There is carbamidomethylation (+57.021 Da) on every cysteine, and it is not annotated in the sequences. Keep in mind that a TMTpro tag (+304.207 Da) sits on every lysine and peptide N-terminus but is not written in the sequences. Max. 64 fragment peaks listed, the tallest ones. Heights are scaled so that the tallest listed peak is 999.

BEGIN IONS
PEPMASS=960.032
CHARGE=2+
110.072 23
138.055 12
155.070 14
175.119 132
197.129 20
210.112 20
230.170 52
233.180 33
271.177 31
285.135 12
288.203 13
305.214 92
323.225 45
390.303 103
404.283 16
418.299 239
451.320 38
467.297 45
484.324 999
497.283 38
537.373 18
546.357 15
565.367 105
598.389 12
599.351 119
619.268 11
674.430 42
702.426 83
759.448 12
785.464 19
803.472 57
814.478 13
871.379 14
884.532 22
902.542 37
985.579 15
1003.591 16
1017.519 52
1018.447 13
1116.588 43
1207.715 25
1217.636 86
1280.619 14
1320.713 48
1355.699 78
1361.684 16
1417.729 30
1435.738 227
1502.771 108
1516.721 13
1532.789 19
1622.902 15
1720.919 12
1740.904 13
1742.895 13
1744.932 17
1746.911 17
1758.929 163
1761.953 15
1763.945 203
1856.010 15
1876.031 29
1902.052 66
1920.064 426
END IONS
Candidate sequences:
1) IFHTVTTTDDPVIR - 0.99
Modifications: only the fixed ones; Matched intensity: 63%; Bonds covered: 11 of 13; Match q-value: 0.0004; Source protein: Eukaryotic translation initiation factor 3 subunit D (EIF3D, A0A9F2R8Q1); Position in protein: 224-237; Species: Python bivittatus; Observed mass: 1918.049 Da; Stretches of unproven order: T7-D9
Matched peaks: 110.072 [Imm-H], 175.119 [y1], 197.129 [int PV], 271.177 [y2-NH3], 285.135 [int FH], 288.203 [y2], 305.214 [tag ion], 390.303 [a1], 418.299 [b1], 467.297 [y4-NH3], 484.324 [y4], 537.373 [a2], 565.367 [b2], 599.351 [y5], 674.430 [a3], 702.426 [b3], 785.464 [b4-H2O], 803.472 [b4], 884.532 [b5-H2O], 902.542 [b5], 985.579 [b6-H2O], 1003.591 [b6], 1017.519 [y9], 1116.588 [y10], 1217.636 [y11], 1320.713 [b9], 1417.729 [b10-H2O], 1435.738 [b10], 1532.789 [b11], 1744.932 [b13]

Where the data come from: Species: Python bivittatus. Sample conditions: material: heart ventricle tissue; mixed: pooled feeding timepoints (TMT multiplex). Peptides were produced with trypsin as the protease. Instrument for these spectra: Q Exactive HF-X. Peaks come from MaxQuant's processed lists, in which most multiply charged fragments are given as 1+.